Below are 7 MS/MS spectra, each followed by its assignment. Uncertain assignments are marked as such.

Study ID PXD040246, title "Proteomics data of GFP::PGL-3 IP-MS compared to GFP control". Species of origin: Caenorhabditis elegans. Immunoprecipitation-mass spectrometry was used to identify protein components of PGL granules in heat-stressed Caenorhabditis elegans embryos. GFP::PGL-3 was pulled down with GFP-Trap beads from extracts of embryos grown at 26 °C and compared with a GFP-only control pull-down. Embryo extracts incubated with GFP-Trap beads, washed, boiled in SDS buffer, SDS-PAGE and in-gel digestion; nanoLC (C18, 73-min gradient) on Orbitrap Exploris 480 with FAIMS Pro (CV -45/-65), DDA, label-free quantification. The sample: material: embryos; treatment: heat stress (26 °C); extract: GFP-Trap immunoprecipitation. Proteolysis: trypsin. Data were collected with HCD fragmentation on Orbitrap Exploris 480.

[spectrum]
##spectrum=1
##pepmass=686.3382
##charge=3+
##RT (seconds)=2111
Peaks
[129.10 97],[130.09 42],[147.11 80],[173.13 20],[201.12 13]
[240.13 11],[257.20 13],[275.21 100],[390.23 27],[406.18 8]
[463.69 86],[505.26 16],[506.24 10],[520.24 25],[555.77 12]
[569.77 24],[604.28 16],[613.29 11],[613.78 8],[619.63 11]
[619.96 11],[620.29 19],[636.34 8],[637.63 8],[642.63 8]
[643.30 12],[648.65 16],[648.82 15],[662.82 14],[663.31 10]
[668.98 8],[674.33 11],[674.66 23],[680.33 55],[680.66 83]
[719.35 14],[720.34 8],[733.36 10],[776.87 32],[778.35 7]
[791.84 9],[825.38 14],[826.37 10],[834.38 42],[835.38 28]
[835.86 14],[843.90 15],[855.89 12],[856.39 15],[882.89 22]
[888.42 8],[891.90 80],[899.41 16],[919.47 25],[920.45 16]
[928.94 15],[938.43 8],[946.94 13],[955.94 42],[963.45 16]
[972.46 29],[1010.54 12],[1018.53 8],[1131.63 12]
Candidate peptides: {"LSGLGHAHDLVSVIDDDKK plus a calcium ion in place of two protons (+37.947 Da), site not determined": 0.90}
From protein: Guanyl-specific ribonuclease pgl-1 (pgl-1, Q9TZQ3)
Location: 99-117
Peak assignments:
y2	275.21
y1-18	129.10
b9(2+)	463.69
precursor-17(3+)	680.66
y1	147.11
b17(2+)	891.90
precursor-18(3+)	680.33
b16(2+)	834.38
b18(2+)	955.94
y1-17	130.09
b15(2+)	776.87
y18(2+)	972.46
y15-17(2+)	835.38
y3	390.23
b10(2+)	520.24
y8	919.47
b11(2+)	569.77
b17-18(2+)	882.89
a2	173.13
y5	620.29
y4	505.26
b12-18(2+)	604.28
y18-18(2+)	963.45
y17(2+)	928.94
y15(2+)	843.90
b13(2+)	662.82
b14(2+)	719.35
b16-18(2+)	825.38
b2	201.12
b18-18(2+)	946.94
y2-18	257.20
y10	1131.63
y17(3+)	619.63
b12(2+)	613.29
b3-18	240.13
y6	733.36
y9	1018.53
b7	636.34

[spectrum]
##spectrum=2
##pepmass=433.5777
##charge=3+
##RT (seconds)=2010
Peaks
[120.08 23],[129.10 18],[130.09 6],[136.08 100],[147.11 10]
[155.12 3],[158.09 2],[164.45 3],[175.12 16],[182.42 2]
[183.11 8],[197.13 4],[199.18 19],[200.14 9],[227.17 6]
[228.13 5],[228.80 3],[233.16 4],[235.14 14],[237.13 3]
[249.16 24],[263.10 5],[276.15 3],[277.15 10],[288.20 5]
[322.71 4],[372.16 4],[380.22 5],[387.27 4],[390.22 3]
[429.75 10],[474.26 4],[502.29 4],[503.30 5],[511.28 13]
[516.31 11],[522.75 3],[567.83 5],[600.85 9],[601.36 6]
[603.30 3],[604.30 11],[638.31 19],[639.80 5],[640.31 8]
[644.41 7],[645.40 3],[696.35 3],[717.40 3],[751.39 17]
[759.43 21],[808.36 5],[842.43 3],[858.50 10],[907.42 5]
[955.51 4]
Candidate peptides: {"YLYVDKEVLR with an M+1 precursor": 0.99}
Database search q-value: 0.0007
From protein: BTB domain-containing protein (CELE_Y97E10AR.1, Q9N2U9)
Location: 522-531
Peak assignments:
immonium Y	136.08
a2	249.16
y6	759.43
y1	175.12
y8(2+)	511.28
y4	516.31
y7	858.50
b2	277.15
y7(2+)	429.75
y5	644.41
y9(2+)	567.83
y2	288.20
y6(2+)	380.22
y3	387.27
y8-18(2+)	502.29
y5(2+)	322.71
y1-17	158.09

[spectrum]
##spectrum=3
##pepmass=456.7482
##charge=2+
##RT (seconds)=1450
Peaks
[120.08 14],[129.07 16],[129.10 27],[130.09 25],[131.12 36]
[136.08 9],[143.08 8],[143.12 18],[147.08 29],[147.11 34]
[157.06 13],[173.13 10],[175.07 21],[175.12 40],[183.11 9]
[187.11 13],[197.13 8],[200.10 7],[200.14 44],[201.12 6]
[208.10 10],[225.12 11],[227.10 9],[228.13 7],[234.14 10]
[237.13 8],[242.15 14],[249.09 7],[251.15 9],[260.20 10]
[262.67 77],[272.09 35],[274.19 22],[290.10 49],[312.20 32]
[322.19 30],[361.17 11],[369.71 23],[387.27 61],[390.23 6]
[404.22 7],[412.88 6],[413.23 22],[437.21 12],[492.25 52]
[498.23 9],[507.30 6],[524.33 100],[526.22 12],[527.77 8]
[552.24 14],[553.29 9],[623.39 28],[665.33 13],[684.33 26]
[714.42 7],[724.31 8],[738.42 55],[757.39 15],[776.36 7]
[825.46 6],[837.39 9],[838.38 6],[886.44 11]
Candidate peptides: {"SSDVHIVR": 0.99}
Precursor error: -0.7 ppm
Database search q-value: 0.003
From protein: Vacuolar protein sorting-associated protein 29 (vps-29, Q86D99)
Location: 57-64
Peak assignments:
y4	524.33
y4(2+)	262.67
y3	387.27
y6	738.42
b3	290.10
y1	175.12
b3-18	272.09
y5(2+)	312.20
a2	147.08
y5	623.39
y6(2+)	369.71
y2	274.19
y7(2+)	413.23
b2	175.07
b2-18	157.06
b5	526.22
internal-HI	251.15
a5	498.23
internal-VH	237.13
y7-18(2+)	404.22
y7	825.46
y4-17	507.30

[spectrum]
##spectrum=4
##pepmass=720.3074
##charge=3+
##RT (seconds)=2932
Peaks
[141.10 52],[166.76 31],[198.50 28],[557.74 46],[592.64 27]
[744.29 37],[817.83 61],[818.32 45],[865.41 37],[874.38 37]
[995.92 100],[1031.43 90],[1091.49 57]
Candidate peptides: {"PANELFGDSDPEGDEIFER with a sodium ion in place of a proton (+21.982 Da) (unlocalised)": 0.40, "other": 0.60}
Peak assignments:
y17(2+)	995.92
y18(2+)	1031.43
y14(2+)	817.83
y9	1091.49
a2	141.10
y13(2+)	744.29
y15(2+)	874.38
y7	865.41

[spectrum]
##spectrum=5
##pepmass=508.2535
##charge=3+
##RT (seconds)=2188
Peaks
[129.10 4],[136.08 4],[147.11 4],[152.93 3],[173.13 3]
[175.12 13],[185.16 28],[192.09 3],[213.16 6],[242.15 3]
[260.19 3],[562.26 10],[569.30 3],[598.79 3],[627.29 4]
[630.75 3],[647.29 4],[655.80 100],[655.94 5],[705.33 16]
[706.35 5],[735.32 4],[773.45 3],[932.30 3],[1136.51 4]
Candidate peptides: {"LVGGGAEEIIANSDR, carrying a sodium ion in place of a proton (+21.982 Da) at an undetermined site": 0.90}
From protein: Disorganized muscle protein 1 (dim-1, Q18066)
Location: 458-472
Peak assignments:
y13(2+)	655.80
a2	185.16
y14(2+)	705.33
y1	175.12
y5	562.26
b2	213.16
y12(2+)	627.29
y13-17(2+)	647.29
b8	735.32

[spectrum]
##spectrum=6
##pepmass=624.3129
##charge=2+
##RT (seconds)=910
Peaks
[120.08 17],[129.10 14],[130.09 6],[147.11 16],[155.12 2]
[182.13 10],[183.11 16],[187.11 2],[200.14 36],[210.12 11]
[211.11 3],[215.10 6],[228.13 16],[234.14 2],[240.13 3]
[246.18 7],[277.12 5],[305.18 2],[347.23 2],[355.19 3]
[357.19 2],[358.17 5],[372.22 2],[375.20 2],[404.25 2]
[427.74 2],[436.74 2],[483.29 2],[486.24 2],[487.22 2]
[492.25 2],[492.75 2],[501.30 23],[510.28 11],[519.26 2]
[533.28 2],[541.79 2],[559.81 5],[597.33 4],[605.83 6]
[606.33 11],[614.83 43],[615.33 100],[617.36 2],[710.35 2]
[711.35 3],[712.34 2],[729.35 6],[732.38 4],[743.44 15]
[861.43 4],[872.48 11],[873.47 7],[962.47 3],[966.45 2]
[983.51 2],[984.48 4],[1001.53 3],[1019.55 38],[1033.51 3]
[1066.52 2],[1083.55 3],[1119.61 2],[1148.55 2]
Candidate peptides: {"VDATEN(+0.98)QALASK": 0.90}
Precursor error: +5.7 ppm
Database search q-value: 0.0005
From protein: Protein disulfide-isomerase 1 (pdi-1, Q17967)
Location: 81-92
Peak assignments:
y1	147.11
y1-18	129.10
y1-17	130.09
b2	215.10
y8	861.43
y7	732.38
y9	962.47
y10	1033.51
y6	617.36
a2	187.11
y2	234.14
y11	1148.55
y3	305.18

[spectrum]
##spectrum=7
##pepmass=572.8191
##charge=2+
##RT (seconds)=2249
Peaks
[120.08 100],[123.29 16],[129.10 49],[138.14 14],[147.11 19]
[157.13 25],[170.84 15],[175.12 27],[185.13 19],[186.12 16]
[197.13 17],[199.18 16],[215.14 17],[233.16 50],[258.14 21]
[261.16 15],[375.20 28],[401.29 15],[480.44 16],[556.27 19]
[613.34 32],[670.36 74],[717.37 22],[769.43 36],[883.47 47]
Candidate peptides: {"FLNVGPNNIR with an M+1 precursor": 0.99}
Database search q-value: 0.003
From protein: Putative pseudouridine synthase B0024.11 (B0024.11, Q17426)
Location: 173-182
Peak assignments:
immonium F	120.08
y6	670.36
a2	233.16
y8	883.47
y7	769.43
y5	613.34
b3	375.20
y1	175.12
b2	261.16